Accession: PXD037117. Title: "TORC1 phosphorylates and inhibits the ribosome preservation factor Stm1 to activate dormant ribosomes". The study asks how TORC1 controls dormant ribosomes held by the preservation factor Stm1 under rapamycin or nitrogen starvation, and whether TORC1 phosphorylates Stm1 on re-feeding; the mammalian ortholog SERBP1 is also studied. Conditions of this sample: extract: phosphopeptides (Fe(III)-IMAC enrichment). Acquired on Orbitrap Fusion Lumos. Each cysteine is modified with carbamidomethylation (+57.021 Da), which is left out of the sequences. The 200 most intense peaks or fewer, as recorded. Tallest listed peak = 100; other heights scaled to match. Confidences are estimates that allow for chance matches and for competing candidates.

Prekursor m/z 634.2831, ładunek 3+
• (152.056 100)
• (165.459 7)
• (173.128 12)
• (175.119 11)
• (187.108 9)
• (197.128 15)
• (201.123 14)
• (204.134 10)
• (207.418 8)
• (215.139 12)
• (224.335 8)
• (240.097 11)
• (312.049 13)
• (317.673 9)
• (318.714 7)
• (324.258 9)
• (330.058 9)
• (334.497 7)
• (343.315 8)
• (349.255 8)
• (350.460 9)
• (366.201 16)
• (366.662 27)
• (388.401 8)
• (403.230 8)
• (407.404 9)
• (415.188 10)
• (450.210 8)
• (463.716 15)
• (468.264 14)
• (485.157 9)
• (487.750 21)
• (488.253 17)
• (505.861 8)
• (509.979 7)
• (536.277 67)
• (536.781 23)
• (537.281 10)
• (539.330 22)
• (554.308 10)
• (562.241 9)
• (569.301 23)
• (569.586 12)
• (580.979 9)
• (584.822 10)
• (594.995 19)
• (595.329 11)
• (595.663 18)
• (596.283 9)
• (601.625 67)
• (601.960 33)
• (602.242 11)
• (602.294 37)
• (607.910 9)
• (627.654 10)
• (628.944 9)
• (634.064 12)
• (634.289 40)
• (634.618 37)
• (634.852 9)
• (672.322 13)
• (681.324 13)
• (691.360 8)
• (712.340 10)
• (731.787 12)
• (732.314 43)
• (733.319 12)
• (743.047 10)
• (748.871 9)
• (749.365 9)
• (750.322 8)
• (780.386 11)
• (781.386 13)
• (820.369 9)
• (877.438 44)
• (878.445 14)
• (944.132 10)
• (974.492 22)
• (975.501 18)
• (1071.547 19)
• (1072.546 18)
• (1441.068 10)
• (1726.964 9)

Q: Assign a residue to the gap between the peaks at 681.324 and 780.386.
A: For a gap of 99.062, the match is valine (V), with residue mass 99.068.

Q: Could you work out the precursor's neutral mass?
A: In daltons, 1899.827, from (m/z − 1.00728) × 3.

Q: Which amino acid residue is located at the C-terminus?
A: K, that is, lysine.

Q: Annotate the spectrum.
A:
ion	m/z
y2 +GK	204.134
y4 +AQ	403.230
y6 +YD	681.324
y7 +V	780.386
y8 +P	877.438
y9 +P	974.492
y9^2	487.750
y10 +P	1071.547
y10^2	536.277
y2-NH3	187.108
b4-H3PO4	468.264
b6-H3PO4	732.314
b6-H3PO4^2	366.662
b7-H3PO4^2	415.188
b8-H3PO4^2	463.716
precursor-H3PO4^3	601.625
precursor^3	634.289
y9^2 13C	488.253
y10^2 13C	536.781
y10^2 13C2	537.281
precursor-H3PO4^3 13C	601.960
precursor-H3PO4^3 13C2	602.294
precursor^3 13C	634.618
b6-H3PO4 13C	733.319
y8 13C	878.445
y9 13C	975.501
y10 13C	1072.546

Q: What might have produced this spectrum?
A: KNRS(+79.97)PS(+79.97)PPPVYDAQGK (near certain)